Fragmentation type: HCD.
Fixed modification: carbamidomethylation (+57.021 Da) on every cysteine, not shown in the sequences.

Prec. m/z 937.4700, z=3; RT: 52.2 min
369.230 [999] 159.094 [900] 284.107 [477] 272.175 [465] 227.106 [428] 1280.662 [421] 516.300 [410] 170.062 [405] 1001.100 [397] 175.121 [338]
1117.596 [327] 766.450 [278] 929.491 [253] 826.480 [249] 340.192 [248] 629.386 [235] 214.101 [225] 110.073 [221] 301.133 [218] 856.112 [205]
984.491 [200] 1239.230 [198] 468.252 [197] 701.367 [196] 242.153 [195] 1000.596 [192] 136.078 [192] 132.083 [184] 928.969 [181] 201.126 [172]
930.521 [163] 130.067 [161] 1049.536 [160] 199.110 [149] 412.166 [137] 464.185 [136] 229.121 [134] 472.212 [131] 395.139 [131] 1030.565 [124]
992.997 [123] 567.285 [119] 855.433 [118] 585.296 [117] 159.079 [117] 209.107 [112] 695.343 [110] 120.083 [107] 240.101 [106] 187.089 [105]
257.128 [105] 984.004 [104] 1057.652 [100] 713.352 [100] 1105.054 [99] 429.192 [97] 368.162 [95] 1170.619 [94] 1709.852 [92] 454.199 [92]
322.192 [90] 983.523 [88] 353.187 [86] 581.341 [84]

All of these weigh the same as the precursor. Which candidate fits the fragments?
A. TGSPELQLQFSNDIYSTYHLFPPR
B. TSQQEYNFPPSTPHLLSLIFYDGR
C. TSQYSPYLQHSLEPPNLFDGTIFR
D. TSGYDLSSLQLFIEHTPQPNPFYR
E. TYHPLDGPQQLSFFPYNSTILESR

(A)

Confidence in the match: firm
Fragment ions:
110.073: Imm-H
120.083: Imm-F
136.078: Imm-Y
159.079: b2
175.121: y1
199.110: int PE-CO
201.126: int DI-CO
227.106: int PE
229.121: int DI
242.153: int LQ
272.175: y2
301.133: int YH
340.192: int PEL
369.230: y3
454.199: b5-H2O
464.185: int FSND
468.252: int PELQ
472.212: b5
516.300: y4
567.285: b6-H2O
581.341: int PELQL
585.296: b6
629.386: y5
695.343: b7-H2O
713.352: b7
766.450: y6
855.433: y14^2
928.969: y15^2
984.491: y16-NH3^2
992.997: y16^2
1030.565: y8
1049.536: y17^2
1105.054: y18-NH3^2
1117.596: y9
1280.662: y10
1709.852: y14